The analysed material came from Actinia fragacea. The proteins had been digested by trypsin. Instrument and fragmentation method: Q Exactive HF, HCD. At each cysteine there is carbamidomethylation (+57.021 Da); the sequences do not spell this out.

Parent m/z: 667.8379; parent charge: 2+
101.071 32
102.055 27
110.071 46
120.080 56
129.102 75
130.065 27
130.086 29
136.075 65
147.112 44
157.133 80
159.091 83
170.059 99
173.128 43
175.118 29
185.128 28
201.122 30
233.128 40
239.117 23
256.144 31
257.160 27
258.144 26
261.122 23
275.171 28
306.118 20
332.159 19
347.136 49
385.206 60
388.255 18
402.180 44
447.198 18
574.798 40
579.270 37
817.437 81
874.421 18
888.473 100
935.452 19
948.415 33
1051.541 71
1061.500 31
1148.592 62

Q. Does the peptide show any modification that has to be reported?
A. None.

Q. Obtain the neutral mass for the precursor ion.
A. By the relation M = (m/z − 1.00728) × 2, M is 1333.661 Da.

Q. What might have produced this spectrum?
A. WPYAGTAEAIQK (confidence 0.99)

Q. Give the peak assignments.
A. immonium Q (101.071), immonium E (102.055), y1-H2O (129.102), y1-NH3 (130.086), immonium Y (136.075), y1 (147.112), internal AI-CO (157.133), immonium W (159.091), internal AI (185.128), internal PY-CO (233.128), a2 (256.144), y2-H2O (257.160), y2-NH3 (258.144), internal PY (261.122), y2 (275.171), internal PYA (332.159), internal AEAI (385.206), y3 (388.255), b3 (447.198), y11 2+ (574.798), y8 (817.437), y9 (888.473), y10 (1051.541), y11 (1148.592)

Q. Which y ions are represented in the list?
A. y1, y2, y3, y8, y9, y10 and y11.

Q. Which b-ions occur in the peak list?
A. b3.

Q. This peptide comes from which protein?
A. ES1 protein homolog, mitochondrial-like (LOC116292009, A0A6P8HR42, Actinia tenebrosa), residues 187 to 198.

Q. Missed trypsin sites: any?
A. None were missed.